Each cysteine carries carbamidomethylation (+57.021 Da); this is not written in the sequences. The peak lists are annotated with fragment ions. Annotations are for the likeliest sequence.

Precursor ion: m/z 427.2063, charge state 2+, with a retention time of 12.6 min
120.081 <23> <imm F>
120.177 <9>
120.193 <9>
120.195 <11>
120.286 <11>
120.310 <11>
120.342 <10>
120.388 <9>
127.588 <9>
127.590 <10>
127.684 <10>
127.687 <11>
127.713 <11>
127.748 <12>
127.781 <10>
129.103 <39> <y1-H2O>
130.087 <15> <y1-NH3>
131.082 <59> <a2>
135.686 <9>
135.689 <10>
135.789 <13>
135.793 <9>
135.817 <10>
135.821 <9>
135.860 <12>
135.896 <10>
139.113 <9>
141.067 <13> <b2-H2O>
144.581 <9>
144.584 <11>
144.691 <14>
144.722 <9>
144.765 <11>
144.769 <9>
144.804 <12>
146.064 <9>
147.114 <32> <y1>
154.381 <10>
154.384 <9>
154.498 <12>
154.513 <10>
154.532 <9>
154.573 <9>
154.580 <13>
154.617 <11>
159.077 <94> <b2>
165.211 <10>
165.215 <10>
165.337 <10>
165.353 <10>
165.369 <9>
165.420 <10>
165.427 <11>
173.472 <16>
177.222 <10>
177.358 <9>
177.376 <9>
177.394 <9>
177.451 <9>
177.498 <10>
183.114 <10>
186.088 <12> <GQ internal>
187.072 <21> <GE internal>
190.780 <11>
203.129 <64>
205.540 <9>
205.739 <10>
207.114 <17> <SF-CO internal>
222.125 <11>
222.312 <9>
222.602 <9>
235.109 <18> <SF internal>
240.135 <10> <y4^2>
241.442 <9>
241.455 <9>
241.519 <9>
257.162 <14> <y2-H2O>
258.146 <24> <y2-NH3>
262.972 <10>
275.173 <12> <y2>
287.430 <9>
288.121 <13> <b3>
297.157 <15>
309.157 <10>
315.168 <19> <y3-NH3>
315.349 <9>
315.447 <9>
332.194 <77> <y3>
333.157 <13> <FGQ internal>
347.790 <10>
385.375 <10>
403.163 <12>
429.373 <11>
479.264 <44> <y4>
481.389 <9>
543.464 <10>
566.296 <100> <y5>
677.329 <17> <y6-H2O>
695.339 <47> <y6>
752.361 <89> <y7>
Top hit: TGESFGQK - 0.99
Modified residues: none; Chemical formula: C36H56N10O14; Calculated mass: 852.3977 Da; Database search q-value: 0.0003; From protein: DNA-directed RNA polymerase subunit beta (rpoB, Q1Q128); Location: 1098-1105; Organism: Kuenenia stuttgartiensis; Measured neutral mass: 852.398 Da; Order not fixed by the main ion series: none

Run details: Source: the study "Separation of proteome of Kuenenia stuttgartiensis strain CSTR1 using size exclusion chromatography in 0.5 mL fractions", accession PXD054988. The sample material stems from Candidatus Kuenenia stuttgartensis. Protein cleavage by trypsin. Spectra from Orbitrap Fusion, fragmentation method HCD.